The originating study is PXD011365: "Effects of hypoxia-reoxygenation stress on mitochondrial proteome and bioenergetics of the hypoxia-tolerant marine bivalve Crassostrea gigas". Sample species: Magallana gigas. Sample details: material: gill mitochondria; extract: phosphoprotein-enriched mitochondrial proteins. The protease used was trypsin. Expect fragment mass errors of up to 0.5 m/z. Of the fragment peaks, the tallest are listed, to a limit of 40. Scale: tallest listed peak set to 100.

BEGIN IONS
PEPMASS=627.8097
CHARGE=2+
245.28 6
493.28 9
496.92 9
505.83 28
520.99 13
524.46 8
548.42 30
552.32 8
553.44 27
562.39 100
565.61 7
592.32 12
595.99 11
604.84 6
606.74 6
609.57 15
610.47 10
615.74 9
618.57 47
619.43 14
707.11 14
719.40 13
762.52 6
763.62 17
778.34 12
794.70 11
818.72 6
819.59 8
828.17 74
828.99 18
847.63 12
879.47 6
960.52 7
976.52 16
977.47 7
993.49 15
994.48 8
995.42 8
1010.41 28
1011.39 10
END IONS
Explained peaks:
m/z 245.28: y2
m/z 493.28: y4
m/z 719.40: y6
m/z 976.52: y8
m/z 762.52: b6
m/z 1010.41: b8
m/z 505.83: b8^2
m/z 562.39: b9^2
m/z 993.49: b8-NH3
m/z 618.57: parent-H2O^2
m/z 977.47: y8 13C
m/z 994.48: b8-NH3 13C
m/z 1011.39: b8 13C
Assignment: FMEKPETM(+15.99)LL
Estimated probability: 90%
Other candidates: FM(+15.99)EKPETMLL 10%
Monoisotopic mass: 1253.6036 Da
Precursor mass error: +1.0 ppm
Matched intensity: 44%
Order not fixed by the main ion series: F1-M2, E3-K4, P5-E6, T7-M8